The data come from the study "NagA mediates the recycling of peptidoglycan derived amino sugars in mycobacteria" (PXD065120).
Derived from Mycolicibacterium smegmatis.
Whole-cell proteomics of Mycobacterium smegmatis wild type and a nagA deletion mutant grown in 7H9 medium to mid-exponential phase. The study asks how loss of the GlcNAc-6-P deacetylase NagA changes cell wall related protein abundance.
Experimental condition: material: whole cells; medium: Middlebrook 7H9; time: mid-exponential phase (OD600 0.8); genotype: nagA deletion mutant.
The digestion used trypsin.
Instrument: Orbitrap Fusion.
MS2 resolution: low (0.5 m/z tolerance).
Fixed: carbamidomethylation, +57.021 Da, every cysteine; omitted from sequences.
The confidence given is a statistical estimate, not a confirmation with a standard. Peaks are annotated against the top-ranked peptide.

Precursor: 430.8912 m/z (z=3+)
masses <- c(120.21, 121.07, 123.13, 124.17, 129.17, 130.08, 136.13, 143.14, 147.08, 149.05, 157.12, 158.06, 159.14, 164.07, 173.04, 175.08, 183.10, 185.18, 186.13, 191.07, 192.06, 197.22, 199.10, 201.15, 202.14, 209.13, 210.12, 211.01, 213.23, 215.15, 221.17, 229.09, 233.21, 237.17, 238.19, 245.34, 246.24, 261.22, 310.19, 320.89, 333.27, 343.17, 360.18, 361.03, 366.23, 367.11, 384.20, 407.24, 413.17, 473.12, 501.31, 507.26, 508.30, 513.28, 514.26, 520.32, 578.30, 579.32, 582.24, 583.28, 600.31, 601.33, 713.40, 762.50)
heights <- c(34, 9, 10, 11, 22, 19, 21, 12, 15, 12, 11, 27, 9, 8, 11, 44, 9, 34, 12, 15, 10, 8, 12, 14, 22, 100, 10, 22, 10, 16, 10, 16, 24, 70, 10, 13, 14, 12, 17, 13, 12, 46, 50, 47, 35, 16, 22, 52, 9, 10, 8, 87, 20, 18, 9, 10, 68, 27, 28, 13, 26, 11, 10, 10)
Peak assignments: y1+ = 175.08 | y2+ = 246.24 | y3+ = 360.18 | y4+ = 507.26 | y5+ = 578.30 | b2+ = 237.17 | b3+ = 384.20 | b4+ = 513.28 | b5+ = 600.31 | b6+ = 713.40 | y1-H2O+ = 157.12 | y1-NH3+ = 158.06 | y2-NH3+ = 229.09 | y3-NH3+ = 343.17 | b3-H2O+ = 366.23 | b5-H2O+ = 582.24 | a2+ = 209.13 | imm F = 120.21 | y4+ iso1 = 508.30 | y5+ iso1 = 579.32 | b5-H2O+ iso1 = 583.28 | b5+ iso1 = 601.33
Best match: HVFESLAFNAR [secure, 99%]
Mods: none
Calculated mass: 1289.6517 Da
Intensity explained: 55%
Cleavages seen: 9 of 10
Protein: Imidazoleglycerol-phosphate dehydratase (hisB, A0QX83)
Position in protein: 148-158
Neutral mass: 1289.652 Da
Residues whose order the peaks leave open: H1-V2